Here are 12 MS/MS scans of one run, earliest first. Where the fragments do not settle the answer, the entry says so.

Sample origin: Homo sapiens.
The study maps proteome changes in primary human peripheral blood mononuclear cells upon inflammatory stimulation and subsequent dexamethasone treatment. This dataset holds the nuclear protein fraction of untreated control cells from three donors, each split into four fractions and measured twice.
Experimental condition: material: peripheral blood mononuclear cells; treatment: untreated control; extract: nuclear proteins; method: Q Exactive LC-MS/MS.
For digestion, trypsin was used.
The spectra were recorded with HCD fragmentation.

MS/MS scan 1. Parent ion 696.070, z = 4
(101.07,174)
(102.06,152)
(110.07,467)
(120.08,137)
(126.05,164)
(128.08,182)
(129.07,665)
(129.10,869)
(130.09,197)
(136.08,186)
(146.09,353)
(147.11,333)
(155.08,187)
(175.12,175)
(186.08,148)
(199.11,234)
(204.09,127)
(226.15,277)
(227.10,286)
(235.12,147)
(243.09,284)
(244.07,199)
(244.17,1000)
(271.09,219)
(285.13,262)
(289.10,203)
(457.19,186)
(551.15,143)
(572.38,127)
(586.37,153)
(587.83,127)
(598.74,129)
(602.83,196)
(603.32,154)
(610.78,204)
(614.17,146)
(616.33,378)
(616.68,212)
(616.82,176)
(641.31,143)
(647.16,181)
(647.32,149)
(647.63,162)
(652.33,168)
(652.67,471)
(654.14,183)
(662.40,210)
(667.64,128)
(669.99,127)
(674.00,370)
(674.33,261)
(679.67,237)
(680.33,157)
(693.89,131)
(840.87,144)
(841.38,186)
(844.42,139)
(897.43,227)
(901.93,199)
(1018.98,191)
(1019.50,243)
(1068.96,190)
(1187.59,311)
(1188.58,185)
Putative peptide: QC(cam)PETEPHDTKEENSRDLEELPK
Est. probability: 0.90
Elemental formula: C114H181N33O46S
Calculated monoisotopic mass: 2780.2559 Da
Matched intensity: 33%
Backbone bonds with an ion: 7 of 22
Matched peaks:
244.17  y2
129.10  y1-H2O
110.07  imm H
147.11  y1
226.15  y2-H2O
679.67  y17 3+
271.09  b2-H2O
289.10  b2
901.93  y15 2+
130.09  y1-NH3
1018.98  y17 2+
457.19  int PETE
101.07  a1
102.06  imm E
647.32  y16 3+
844.42  y14 2+

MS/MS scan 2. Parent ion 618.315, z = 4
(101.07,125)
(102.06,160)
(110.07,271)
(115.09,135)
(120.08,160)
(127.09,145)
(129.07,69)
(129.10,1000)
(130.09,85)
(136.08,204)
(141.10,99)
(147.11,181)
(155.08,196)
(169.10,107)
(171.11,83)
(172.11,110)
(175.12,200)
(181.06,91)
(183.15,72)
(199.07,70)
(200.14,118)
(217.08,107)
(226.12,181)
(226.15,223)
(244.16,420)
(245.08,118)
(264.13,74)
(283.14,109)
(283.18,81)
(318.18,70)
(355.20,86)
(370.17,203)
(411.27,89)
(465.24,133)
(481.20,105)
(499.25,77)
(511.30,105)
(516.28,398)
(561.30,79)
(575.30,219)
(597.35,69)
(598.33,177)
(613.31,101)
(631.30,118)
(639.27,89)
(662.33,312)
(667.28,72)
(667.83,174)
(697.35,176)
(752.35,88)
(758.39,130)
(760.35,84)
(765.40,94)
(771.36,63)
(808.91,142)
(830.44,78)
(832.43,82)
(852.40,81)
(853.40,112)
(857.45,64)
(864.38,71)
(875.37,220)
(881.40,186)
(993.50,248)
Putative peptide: (pyro)-QSGPQWKGPKPAFGQQHQQQPK
Est. probability: 0.90
Elemental formula: C111H164N34O31
Calculated monoisotopic mass: 2469.2302 Da
Matched intensity: 42%
Backbone bonds with an ion: 9 of 21
Matched peaks:
129.10  y1-H2O
244.16  y2
110.07  imm H
226.15  y2-H2O
370.17  int SGPQ
147.11  y1
598.33  int PKPAFG
697.35  y12 2+
120.08  imm F
101.07  imm Q
283.14  int GPQ
481.20  b5
613.31  y10 2+
765.40  y6
181.06  b2-H2O
411.27  int KGPK
355.20  y3-NH3
130.09  y1-NH3
852.40  b8
283.18  int KGP
667.28  b6
199.07  b2

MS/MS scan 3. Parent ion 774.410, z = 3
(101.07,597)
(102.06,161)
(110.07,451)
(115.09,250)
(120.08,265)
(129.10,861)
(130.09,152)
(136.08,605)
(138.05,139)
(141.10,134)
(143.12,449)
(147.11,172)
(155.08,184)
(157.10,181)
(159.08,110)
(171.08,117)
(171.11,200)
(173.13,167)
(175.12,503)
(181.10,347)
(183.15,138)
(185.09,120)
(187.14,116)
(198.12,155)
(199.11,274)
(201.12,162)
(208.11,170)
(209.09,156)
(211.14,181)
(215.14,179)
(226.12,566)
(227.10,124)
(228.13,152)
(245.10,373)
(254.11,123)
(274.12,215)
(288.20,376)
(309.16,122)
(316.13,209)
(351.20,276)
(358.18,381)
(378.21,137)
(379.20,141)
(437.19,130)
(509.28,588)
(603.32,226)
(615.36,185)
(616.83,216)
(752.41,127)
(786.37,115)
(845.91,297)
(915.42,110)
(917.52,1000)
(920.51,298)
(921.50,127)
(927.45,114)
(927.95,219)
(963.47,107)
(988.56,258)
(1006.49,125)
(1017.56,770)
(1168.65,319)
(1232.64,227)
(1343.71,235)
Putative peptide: QPGLPQPLM(ox)PTQPPAHALQQR
Est. probability: 0.90
Elemental formula: C102H165N31O29S
Calculated monoisotopic mass: 2320.2110 Da
Matched intensity: 34%
Backbone bonds with an ion: 7 of 20
Matched peaks:
1017.56  y9
101.07  a1
509.28  y9 2+
226.12  b2
175.12  y1
110.07  imm H
358.18  int PLM(ox)
920.51  y8
1343.71  y12
603.32  b6-H2O
615.36  y5
208.11  b2-H2O
209.09  b2-NH3
198.12  a2
379.20  b4-NH3
378.21  b4-H2O
752.41  y6

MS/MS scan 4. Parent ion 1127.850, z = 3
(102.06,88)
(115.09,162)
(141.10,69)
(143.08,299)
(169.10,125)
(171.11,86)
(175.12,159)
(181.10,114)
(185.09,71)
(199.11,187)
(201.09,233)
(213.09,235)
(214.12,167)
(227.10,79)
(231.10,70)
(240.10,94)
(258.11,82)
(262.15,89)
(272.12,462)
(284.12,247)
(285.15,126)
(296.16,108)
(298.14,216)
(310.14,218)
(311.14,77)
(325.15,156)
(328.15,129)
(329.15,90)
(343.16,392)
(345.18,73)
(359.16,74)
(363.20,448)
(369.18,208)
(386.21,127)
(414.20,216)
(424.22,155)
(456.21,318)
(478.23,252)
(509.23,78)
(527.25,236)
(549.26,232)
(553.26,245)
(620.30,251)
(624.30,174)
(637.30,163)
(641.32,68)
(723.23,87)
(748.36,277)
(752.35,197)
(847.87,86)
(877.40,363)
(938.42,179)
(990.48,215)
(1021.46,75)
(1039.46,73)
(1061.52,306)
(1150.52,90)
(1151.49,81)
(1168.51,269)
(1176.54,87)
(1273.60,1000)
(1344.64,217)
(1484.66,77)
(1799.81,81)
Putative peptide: AAEAAPPTQEAQGETEPTEQAPDALEQAADTSR via the M+1 peak
Est. probability: 0.75
Next best: AAEAAPPTQ(deam)EAQGETEPTEQAPDALEQAADTSR (confidence 0.05); none of these (confidence 0.20)
Matched peaks, assuming the first:
1273.60  y12
272.12  b3
363.20  y3
343.16  b4
877.40  y8
456.21  int PTQE
1061.52  y10
143.08  b2
748.36  y7
478.23  y4
620.30  y6
284.12  int APD
553.26  int PPTQE
527.25  int PTQEA
213.09  int PD
201.09  int AE
549.26  y5
310.14  int TEP-H2O
1344.64  y13
414.20  b5
990.48  y9
369.18  int EAAP
199.11  int PT
624.30  int PPTQEA
637.30  y12 2+
115.09  a2
175.12  y1
325.15  b4-H2O
424.22  int PPTQ
328.15  int TEP
386.21  a5
169.10  int AP
181.10  int PT-H2O
296.16  int PPT
240.10  int QE-H2O
329.15  int QEA
262.15  y2
102.06  imm E
1176.54  y11
171.11  int PT-CO
258.11  int QE
227.10  int EP
311.14  int QEA-H2O
359.16  int TQE
185.09  int PD-CO
231.10  int ET
141.10  int AP-CO

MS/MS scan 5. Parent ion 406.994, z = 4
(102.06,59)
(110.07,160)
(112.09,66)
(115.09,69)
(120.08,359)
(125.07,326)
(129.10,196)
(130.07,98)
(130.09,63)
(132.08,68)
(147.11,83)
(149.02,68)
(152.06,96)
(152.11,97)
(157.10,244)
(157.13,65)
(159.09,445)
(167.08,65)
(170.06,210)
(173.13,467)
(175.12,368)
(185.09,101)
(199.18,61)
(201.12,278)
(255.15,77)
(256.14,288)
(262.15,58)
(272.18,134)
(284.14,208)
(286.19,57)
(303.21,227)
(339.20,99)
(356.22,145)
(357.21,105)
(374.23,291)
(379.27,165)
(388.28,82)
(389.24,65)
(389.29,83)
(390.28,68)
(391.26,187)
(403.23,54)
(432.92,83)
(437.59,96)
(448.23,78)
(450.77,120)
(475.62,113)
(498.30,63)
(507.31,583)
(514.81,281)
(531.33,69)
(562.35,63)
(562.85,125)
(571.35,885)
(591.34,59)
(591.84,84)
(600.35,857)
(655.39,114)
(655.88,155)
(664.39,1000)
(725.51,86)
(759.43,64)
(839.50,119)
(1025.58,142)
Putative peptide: ISPWLLRVELDRK
Est. probability: 0.99
Elemental formula: C75H125N21O19
Calculated monoisotopic mass: 1623.9461 Da
Matched intensity: 42%
Backbone bonds with an ion: 8 of 12
Matched peaks:
664.39  y10 2+
571.35  y9 2+
173.13  a2
159.09  imm W
514.81  y8 2+
201.12  b2
303.21  y2
129.10  y1-H2O
655.88  y10-NH3 2+
562.85  y9-NH3 2+
655.39  y10-H2O 2+
475.62  y11 3+
152.11  y2 2+
147.11  y1
531.33  y4
112.09  imm R-NH3
759.43  y6
130.09  y1-NH3
498.30  int LRVE
562.35  y9-H2O 2+
102.06  imm E
286.19  y2-NH3

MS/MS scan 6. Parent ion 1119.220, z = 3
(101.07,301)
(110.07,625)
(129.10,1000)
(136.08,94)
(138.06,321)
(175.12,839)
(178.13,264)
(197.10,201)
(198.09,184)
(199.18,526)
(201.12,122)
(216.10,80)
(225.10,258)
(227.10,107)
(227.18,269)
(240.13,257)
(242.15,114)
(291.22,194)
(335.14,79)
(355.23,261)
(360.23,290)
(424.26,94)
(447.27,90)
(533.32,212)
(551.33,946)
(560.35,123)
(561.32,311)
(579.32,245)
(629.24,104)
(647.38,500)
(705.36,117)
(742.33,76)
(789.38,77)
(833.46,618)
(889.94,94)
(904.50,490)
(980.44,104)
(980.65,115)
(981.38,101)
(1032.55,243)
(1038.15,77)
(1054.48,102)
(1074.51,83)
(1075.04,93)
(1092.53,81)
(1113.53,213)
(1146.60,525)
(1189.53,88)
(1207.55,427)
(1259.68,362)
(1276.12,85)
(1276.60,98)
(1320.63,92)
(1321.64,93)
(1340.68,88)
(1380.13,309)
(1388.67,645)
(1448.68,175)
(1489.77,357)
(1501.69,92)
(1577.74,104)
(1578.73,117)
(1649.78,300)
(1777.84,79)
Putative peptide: LIQSHPESAEDLQEKC(cam)TELNQAWSSLGKR via the M+1 peak
Est. probability: 0.90
Elemental formula: C142H228N42O50S
Calculated monoisotopic mass: 3353.6310 Da
Matched intensity: 74%
Backbone bonds with an ion: 19 of 28
Matched peaks:
551.33  a5
175.12  y1
1388.67  y24 2+
110.07  imm H
833.46  y7
199.18  a2
1146.60  y10
647.38  y6
904.50  y8
1207.55  b11
1259.68  y11
1489.77  y13
561.32  b5-H2O
1380.13  y24-NH3 2+
101.07  imm Q
1649.78  y14
360.23  y3
227.18  b2
355.23  b3
225.10  int SH
579.32  b5
1032.55  y9
197.10  int SH-CO
198.09  int QS-H2O
1448.68  b13
560.35  y5
201.12  int SL
242.15  int IQ
227.10  int PE
629.24  int PESAED
1577.74  b14
424.26  b4-H2O
1321.64  b12 isotope
1320.63  b12
1189.53  b11-H2O
1074.51  b10-H2O
1092.53  b10
216.10  int QS
789.38  b14 2+

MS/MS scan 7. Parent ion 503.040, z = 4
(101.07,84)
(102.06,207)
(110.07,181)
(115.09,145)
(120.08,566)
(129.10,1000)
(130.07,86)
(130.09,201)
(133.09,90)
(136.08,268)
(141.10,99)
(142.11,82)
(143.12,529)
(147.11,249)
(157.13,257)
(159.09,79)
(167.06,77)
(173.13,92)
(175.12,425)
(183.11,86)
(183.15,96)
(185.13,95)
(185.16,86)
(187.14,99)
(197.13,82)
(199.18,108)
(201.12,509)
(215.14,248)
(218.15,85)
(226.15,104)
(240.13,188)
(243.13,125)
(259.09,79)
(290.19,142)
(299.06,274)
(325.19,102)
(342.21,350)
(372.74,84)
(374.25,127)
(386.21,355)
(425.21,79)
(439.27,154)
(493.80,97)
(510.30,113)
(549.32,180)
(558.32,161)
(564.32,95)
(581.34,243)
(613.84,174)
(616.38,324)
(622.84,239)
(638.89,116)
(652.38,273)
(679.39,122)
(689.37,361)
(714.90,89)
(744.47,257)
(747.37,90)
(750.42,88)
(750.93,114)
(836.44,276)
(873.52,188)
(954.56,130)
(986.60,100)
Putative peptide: KVNPAAALEELEKIEKAR
Est. probability: 0.99
Elemental formula: C88H153N25O28
Calculated monoisotopic mass: 2008.1317 Da
Matched intensity: 36%
Backbone bonds with an ion: 13 of 17
Matched peaks:
175.12  y1
342.21  b3
616.38  y5
652.38  b7
744.47  y6
581.34  b6
622.84  y10 2+
102.06  imm E
240.13  int PAA
873.52  y7
549.32  y9-H2O 2+
613.84  y10-H2O 2+
558.32  y9 2+
439.27  b4
374.25  y3
679.39  y11 2+
750.93  y13 2+ isotope
510.30  b5
325.19  b3-NH3
986.60  y8
493.80  y8 2+
714.90  y12 2+
750.42  y13 2+
372.74  y6 2+

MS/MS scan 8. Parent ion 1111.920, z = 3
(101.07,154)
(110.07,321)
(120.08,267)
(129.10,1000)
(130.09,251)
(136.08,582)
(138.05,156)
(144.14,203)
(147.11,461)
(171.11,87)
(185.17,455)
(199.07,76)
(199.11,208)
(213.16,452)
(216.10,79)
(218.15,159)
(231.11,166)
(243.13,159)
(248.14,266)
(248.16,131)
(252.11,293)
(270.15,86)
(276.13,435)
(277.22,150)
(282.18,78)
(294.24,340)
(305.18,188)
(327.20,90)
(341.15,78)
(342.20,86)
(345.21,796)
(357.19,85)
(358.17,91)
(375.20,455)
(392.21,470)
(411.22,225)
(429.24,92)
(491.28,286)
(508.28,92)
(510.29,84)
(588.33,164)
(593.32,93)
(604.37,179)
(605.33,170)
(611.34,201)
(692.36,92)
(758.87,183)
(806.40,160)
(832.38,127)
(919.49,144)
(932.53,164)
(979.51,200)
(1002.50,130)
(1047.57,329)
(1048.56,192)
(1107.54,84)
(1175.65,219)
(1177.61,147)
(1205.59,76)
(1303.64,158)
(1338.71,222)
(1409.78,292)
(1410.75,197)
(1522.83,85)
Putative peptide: VLESVTVHNPENQSYLIAYKDSQLIVSSAK via the M+1 peak
Est. probability: 0.90
Elemental formula: C148H238N38O49
Calculated monoisotopic mass: 3331.7300 Da
Matched intensity: 59%
Backbone bonds with an ion: 17 of 29
Matched peaks:
129.10  y1-H2O
136.08  imm Y
392.21  y4
147.11  y1
185.17  a2
213.16  b2
1047.57  y10
110.07  imm H
252.11  int HN
1409.78  y13
491.28  y5
130.09  y1-NH3
411.22  b4-H2O
1338.71  y12
1175.65  y11
611.34  b6-H2O
979.51  b9
305.18  y3
758.87  b14-H2O 2+
604.37  y6
932.53  y9
588.33  y11 2+
243.13  int LE
218.15  y2
101.07  imm Q
1177.61  y21 2+
429.24  b4
342.20  b3
1522.83  y14
510.29  b5-H2O
216.10  int QS
341.15  int NPE
1205.59  b11

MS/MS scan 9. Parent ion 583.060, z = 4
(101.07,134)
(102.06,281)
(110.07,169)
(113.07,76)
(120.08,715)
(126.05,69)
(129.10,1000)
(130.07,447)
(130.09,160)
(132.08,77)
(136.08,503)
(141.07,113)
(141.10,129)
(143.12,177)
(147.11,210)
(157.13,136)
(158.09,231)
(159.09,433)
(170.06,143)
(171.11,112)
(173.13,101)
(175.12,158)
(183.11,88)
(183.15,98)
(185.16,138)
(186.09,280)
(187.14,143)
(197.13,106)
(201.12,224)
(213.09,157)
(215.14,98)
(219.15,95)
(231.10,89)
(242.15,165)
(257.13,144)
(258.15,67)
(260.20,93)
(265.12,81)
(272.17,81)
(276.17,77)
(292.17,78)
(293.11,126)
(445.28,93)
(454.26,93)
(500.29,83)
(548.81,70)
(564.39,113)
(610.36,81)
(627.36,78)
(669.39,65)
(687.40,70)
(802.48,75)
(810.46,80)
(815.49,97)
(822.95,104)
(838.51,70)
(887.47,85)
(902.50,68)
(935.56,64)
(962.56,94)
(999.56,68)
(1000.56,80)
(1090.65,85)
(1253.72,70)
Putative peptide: NAALWEYEVYKFKEIGQLK
Est. probability: 0.99
Elemental formula: C111H165N25O30
Calculated monoisotopic mass: 2328.2154 Da
Matched intensity: 51%
Backbone bonds with an ion: 12 of 18
Matched peaks:
129.10  y1-H2O
120.08  imm F
136.08  imm Y
159.09  imm W
102.06  imm E
186.09  b2
158.09  a2
147.11  y1
130.09  y1-NH3
257.13  b3
101.07  imm Q
822.95  y13 2+
815.49  y7
962.56  y8
445.28  y4
260.20  y2
1090.65  y9
887.47  y14 2+
627.36  y10 2+
687.40  y6
1253.72  y10
669.39  y6-H2O

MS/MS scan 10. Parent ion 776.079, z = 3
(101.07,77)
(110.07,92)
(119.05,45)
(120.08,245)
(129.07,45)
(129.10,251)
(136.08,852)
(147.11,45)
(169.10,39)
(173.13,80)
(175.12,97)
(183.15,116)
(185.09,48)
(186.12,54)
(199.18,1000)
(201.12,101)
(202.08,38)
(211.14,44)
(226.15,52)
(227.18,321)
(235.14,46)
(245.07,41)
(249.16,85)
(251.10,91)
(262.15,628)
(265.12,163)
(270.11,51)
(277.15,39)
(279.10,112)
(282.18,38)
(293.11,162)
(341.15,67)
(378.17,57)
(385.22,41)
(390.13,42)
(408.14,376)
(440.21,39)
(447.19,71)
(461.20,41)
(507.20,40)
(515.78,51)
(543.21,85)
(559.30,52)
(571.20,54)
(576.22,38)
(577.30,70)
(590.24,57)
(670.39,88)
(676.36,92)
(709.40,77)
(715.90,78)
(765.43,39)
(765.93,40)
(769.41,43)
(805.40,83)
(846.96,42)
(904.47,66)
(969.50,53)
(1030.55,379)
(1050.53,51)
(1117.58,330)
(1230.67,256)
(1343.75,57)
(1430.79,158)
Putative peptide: LIYEDYVSILSPKEVSLDSR
Est. probability: 0.99
Elemental formula: C105H168N24O35
Calculated monoisotopic mass: 2325.2104 Da
Matched intensity: 76%
Backbone bonds with an ion: 14 of 19
Matched peaks:
199.18  a2
136.08  imm Y
262.15  y2
1030.55  y9
408.14  int YED
1117.58  y10
227.18  b2
1230.67  y11
265.12  int YE-CO
293.11  int YE
1430.79  y13
279.10  int DY
201.12  int SI
175.12  y1
676.36  y6
251.10  int DY-CO
249.16  int IY-CO
805.40  y7
173.13  int SI-CO
715.90  y13 2+
577.30  y5
904.47  y16 2+
378.17  int DYV
1343.75  y12
571.20  int YEDY
559.30  y10 2+
226.15  int PK
1050.53  y18 2+
515.78  y9 2+
185.09  int SP
390.13  int YED-H2O
846.96  y15 2+
507.20  int EDYV
765.93  y14 2+ isotope
277.15  int IY
765.43  y14 2+

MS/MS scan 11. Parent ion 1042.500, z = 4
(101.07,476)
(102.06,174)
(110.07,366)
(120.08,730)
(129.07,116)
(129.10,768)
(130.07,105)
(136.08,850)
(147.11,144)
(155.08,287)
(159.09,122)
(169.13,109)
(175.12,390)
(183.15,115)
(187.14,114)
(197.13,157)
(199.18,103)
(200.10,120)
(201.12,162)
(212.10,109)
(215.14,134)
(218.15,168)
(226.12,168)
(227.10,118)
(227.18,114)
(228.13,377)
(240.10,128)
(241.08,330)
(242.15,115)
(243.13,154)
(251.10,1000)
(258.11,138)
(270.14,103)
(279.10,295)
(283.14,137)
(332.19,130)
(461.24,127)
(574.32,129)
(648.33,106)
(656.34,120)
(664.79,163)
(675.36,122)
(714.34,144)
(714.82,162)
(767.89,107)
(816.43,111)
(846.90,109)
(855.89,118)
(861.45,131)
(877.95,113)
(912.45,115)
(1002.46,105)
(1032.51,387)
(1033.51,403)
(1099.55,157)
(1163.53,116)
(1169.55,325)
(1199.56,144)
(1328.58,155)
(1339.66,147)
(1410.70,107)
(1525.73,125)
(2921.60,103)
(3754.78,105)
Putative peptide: DYYSRKEEQEVQATLESEEVDLNAGLHGNWTLENAK via the M+1 peak
Est. probability: 0.85
Next best: none of these (confidence 0.15)
Elemental formula: C179H273N49O66
Calculated monoisotopic mass: 4164.9512 Da
Matched intensity: 67%
Backbone bonds with an ion: 16 of 35
Matched peaks:
251.10  a2
136.08  imm Y
129.10  y1-H2O
101.07  imm Q
1033.51  y9 isotope
1032.51  y9
228.13  int VQ
110.07  imm H
1169.55  y10
279.10  b2
102.06  imm E
218.15  y2
664.79  b10 2+
201.12  y2-NH3
197.13  int TL-H2O
1328.58  b10
243.13  int LE
1339.66  y12
1199.56  b9
147.11  y1
714.34  b11 2+
258.11  int EQ
215.14  int TL
861.45  y7
332.19  y3
574.32  y5
240.10  int EQ-H2O
461.24  y4
675.36  y6
159.09  imm W
200.10  int QA
855.89  b14-NH3 2+
129.07  int AG
1163.53  y21 2+
242.15  int AGL
187.14  int TL-CO
1410.70  y13

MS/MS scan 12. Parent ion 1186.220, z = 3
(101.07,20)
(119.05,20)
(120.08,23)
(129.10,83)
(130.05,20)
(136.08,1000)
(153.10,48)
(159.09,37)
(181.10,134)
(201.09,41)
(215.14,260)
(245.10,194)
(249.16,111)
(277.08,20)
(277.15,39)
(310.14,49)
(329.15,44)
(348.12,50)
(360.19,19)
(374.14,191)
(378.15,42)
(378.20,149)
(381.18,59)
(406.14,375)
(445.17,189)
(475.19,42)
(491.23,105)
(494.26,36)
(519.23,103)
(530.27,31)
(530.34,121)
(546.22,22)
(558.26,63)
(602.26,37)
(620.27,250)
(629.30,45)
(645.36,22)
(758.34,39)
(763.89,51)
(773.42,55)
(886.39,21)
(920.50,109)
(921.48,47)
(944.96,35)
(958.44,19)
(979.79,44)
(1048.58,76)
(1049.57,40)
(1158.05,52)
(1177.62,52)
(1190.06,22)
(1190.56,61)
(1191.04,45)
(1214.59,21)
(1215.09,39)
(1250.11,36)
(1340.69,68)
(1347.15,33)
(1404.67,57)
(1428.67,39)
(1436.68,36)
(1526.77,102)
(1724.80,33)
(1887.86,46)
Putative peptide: C(cam)VYITPMEALAEQVYM(ox)DWYEKFQDRLNK
Est. probability: 0.75
Next best: C(cam)VYITPM(ox)EALAEQVYMDWYEKFQDRLNK (confidence 0.10)
Matched peaks, assuming the first:
136.08  imm Y
378.20  int YIT
530.34  y4
920.50  y7
1526.77  y11
129.10  y1-H2O
1048.58  y8
1340.69  y10
1190.56  y18 2+ isotope
773.42  y6
1177.62  y9
763.89  y11 2+
329.15  int AEQ
159.09  imm W
120.08  imm F
1190.06  y18 2+
645.36  y5
101.07  imm Q
360.19  int YIT-H2O